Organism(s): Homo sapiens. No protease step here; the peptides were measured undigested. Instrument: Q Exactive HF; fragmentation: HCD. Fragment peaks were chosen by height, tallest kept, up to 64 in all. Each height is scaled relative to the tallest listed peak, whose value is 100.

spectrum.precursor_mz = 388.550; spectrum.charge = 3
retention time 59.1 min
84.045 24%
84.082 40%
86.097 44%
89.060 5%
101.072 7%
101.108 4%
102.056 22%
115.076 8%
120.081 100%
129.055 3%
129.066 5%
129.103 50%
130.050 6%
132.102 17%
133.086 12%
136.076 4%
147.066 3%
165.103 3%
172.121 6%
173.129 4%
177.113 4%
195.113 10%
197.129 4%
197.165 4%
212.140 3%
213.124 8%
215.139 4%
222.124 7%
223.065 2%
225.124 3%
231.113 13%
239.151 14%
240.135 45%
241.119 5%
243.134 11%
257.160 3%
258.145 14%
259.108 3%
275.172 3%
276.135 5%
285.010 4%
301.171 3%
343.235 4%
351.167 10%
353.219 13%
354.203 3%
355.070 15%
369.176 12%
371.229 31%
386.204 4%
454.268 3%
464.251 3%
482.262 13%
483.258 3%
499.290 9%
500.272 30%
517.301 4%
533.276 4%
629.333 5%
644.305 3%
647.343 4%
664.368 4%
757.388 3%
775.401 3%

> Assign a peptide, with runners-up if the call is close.
1. KEIEFQKEL: almost certain

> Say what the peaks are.
ion	m/z
imm F	120.081
b2-H2O	240.135
imm L/I	86.097
imm K-NH3	84.082
b3	371.229
b4	500.272
imm E-H2O	84.045
imm E	102.056
y1	132.102
b2	258.145
b3-H2O	353.219
b4-H2O	482.262
y2-H2O	243.134
y4-H2O	499.290
imm Q	101.072
b5-H2O	629.333
b2-NH3	241.119
internal FQ	276.135
internal QKE	386.204
a1	101.108
b3-H2O 2+	177.113
y5	664.368
b5	647.343
a3	343.235
internal EFQK	533.276
y4	517.301
b6	775.401
internal QK	257.160
b3-NH3	354.203
b6-H2O	757.388

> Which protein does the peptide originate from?
Centromere-associated protein E (CENPE, Q02224), residues 2126 to 2134.

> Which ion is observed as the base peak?
The annotation at m/z 120.081 is imm F, which stands for the immonium ion of phenylalanine.

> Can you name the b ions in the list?
b2, b3, b4, b5 and b6.

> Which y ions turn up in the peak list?
y1, y4 and y5.